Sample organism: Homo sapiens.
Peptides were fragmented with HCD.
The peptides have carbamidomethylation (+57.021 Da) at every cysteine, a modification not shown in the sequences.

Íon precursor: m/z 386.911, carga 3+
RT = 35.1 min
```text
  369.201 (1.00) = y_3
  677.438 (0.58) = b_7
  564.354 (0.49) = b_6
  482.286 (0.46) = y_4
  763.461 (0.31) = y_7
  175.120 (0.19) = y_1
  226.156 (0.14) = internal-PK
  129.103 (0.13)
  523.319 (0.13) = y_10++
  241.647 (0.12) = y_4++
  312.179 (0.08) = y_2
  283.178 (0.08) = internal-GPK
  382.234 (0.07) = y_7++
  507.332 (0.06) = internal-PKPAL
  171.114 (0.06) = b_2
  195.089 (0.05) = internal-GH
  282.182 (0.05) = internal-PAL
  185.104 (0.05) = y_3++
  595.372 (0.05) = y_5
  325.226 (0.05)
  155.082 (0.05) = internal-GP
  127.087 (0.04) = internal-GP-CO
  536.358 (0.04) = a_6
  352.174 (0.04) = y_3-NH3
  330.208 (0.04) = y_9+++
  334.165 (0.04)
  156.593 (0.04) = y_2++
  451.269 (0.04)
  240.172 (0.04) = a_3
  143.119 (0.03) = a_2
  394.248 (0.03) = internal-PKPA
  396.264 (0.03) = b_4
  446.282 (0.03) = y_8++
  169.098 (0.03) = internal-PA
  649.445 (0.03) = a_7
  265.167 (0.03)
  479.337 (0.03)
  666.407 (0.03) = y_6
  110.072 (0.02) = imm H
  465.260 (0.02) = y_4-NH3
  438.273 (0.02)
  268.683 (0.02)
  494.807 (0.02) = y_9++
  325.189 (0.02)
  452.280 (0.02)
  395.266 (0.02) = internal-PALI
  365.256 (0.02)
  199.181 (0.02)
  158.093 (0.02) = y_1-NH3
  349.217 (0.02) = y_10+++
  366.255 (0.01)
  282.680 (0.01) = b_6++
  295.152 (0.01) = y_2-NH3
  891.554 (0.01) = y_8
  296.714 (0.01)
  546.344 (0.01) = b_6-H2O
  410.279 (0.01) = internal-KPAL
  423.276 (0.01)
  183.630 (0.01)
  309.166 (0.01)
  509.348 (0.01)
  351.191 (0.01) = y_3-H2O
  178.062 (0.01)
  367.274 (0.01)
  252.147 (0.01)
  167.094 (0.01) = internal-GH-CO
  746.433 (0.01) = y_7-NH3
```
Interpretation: LGPKPALIGHR, 0.99
Mods: none
Formula: C53H91N17O12
Monoisotopic mass: 1157.7033 Da
Share of listed intensity explained: 90%
Backbone bonds with an ion: 10 of 10
Species: Homo sapiens
Precursor neutral mass: 1157.711 Da